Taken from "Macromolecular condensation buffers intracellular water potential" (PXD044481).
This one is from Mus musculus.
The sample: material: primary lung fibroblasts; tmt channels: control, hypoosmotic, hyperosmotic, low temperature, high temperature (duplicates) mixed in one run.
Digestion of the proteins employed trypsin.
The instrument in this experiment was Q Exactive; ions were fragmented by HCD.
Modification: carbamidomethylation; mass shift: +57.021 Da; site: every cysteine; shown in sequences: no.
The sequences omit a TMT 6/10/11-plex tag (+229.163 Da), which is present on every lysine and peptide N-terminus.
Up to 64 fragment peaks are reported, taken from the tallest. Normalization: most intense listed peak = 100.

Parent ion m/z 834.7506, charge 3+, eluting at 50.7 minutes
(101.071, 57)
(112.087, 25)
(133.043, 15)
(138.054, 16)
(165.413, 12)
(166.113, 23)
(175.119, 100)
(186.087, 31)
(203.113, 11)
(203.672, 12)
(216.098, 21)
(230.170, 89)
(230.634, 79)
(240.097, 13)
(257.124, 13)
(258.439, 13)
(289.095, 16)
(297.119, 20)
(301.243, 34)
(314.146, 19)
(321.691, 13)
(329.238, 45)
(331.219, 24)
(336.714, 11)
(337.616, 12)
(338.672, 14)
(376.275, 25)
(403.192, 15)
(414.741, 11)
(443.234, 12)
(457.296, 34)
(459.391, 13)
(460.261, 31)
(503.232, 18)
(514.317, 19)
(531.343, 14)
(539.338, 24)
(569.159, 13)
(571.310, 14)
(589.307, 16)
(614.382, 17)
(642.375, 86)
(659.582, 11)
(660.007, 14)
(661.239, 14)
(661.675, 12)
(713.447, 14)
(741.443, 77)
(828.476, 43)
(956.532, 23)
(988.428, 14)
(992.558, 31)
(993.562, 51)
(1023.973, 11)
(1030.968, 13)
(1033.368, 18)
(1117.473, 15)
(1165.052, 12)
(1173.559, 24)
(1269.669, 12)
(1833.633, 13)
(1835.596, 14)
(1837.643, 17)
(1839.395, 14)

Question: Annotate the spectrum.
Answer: y1 +R at 175.119 | y2 +R at 331.219 | y2++ at 166.113 | y3 +E at 460.261 | y3++ at 230.634 | y5++ +TD at 338.672 | y6++ +E at 403.192 | y8++ +AE at 503.232 | b1 +V at 329.238 | b2 +Q at 457.296 | b3 +G at 514.317 | b4 +Q at 642.375 | b5 +V at 741.443 | b6 +S at 828.476 | b7 +Q at 956.532 | b10 +QGQ at 1269.669 | y3-NH3 at 443.234 | y8-NH3 at 988.428 | y9-NH3 at 1117.473 | a1 at 301.243 | a4 at 614.382 | a5 at 713.447 | internal-QG at 186.087 | internal-SQ at 216.098 | internal-QQ at 257.124 | internal-QGQ at 314.146 | imm Q at 101.071 | imm R-NH3 at 112.087 | tag ion at 230.170

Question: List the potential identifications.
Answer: VQGQVSQQGQVEAEETDERR - 99%

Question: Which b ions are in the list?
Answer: b1, b2, b3, b4, b5, b6, b7 and b10.